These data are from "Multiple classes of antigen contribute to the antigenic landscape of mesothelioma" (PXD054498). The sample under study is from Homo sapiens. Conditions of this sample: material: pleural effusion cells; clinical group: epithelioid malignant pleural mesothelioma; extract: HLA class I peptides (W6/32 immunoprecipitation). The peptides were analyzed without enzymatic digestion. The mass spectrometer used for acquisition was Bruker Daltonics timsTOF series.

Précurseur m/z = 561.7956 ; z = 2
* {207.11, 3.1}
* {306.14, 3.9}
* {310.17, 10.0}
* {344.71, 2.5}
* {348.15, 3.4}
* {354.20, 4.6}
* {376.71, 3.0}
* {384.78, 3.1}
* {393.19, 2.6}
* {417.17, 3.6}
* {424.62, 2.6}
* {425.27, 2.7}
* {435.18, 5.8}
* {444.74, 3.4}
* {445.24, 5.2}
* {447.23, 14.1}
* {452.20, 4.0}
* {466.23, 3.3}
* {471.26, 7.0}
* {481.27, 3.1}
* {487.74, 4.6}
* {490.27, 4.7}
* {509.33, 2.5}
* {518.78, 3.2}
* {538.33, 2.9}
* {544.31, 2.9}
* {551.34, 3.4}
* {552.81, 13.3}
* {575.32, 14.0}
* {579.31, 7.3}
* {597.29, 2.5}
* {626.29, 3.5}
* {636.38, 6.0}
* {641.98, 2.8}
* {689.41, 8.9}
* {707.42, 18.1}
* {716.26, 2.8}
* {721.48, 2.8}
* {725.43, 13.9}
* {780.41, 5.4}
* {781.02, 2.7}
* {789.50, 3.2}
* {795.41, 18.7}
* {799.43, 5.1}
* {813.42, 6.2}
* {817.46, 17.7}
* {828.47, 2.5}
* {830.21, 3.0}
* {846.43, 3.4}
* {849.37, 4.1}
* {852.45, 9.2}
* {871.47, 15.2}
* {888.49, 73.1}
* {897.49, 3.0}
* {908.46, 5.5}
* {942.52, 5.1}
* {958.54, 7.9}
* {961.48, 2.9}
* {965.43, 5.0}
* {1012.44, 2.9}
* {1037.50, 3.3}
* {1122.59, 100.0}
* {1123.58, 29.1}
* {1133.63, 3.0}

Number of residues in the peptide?
The peptide has 9 residues.

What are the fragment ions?
310.17 [y2 +KY], 447.23 [y3 +H], 575.32 [y4 +K], 344.71 [y5 2+ +I], 817.46 [y6 +E], 888.49 [y7 +A], 444.74 [y7 2+], 306.14 [b3 +SFA], 435.18 [b4 +E], 813.42 [b7 +IKH], 471.26 [b8 2+ +K], 799.43 [y6-H2O], 871.47 [y7-NH3], 417.17 [b4-H2O], 795.41 [b7-H2O], 207.11 [a2], 552.81 [precursor-H2O 2+], 1122.59 [precursor], 348.15 [internal-FAE], 1123.58 [precursor isotope]

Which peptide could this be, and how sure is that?
SFAEIKHKY (0.99)

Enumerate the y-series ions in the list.
y2, y3, y4, y5, y6 and y7.

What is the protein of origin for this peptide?
Pro-cathepsin H (CTSH, P09668), residues 86 to 94.